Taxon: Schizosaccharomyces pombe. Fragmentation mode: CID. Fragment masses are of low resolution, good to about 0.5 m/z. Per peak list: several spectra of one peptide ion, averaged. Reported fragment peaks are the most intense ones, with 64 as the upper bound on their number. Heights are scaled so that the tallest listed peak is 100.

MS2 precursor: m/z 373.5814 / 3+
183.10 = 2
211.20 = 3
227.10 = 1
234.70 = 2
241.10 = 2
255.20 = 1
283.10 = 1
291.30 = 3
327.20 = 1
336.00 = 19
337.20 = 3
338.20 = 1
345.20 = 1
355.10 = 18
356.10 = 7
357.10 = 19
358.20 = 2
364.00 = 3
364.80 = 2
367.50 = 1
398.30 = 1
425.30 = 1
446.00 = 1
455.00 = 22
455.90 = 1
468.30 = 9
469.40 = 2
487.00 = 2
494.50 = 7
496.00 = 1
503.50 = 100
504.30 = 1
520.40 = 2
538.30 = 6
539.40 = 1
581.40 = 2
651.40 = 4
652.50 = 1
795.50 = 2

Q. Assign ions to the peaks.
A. 355.10 [y3]; 468.30 [y4]; 234.70 [y4²⁺]; 581.40 [y5]; 291.30 [y5²⁺]; 455.00 [y8²⁺]; 503.50 [y9²⁺]; 336.00 [y9³⁺]; 211.20 [b2]; 538.30 [b5]; 651.40 [b6]; 494.50 [y9-H2O²⁺]; 183.10 [a2]; 469.40 [y4 13C]; 539.40 [b5 13C]; 652.50 [b6 13C]

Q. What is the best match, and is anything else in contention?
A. LPLTILLAHK (confidence 0.99)